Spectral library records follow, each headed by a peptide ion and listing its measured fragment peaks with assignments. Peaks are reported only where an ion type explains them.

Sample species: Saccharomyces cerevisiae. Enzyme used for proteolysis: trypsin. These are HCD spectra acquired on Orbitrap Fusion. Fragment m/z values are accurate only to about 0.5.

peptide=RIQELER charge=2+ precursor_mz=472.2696
129.10 | 90 = a(1)
157.11 | 171 = y(1)-H2O
175.10 | 534 = y(1)
417.23 | 133 = y(3)
463.51 | 999 = p-H2O++
527.21 | 236 = b(4)
612.32 | 77 = a(5)
623.27 | 89 = b(5)-NH3
640.35 | 204 = b(5)
641.28 | 99 = b(5) isotope
674.35 | 102 = y(5)
741.36 | 89 = a(6)
769.37 | 250 = b(6)
787.32 | 191 = y(6)
Est. probability: 0.99

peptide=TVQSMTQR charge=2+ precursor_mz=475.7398
173.10 | 999 = a(2)
175.11 | 188 = y(1)
201.12 | 224 = b(2)
404.11 | 243 = y(3)
467.00 | 165 = p-H2O++
622.21 | 322 = y(5)
623.17 | 122 = y(5) isotope
750.37 | 542 = y(6)
751.39 | 209 = y(6) isotope
Est. probability: 0.95

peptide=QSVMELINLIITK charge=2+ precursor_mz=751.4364
130.01 | 130 = y(1)-NH3
147.11 | 157 = y(1)
188.10 | 132 = a(2)
198.07 | 152 = b(2)-H2O
216.07 | 370 = b(2)
231.03 | 140 = y(2)-NH3
248.14 | 525 = y(2)
297.16 | 305 = b(3)-H2O
315.13 | 264 = b(3)
361.17 | 317 = y(3)
429.21 | 271 = b(4)-NH3
474.27 | 235 = y(4)
557.17 | 131 = b(5)-H2O
558.12 | 214 = b(5)-NH3
701.47 | 503 = y(6)
742.55 | 999 = p-H2O++
814.49 | 466 = y(7)
815.52 | 133 = y(7) isotope
927.59 | 420 = y(8)
928.61 | 178 = y(8) isotope
1011.51 | 187 = b(9)-NH3
1056.67 | 483 = y(9)
1057.65 | 179 = y(9) isotope
Est. probability: 0.99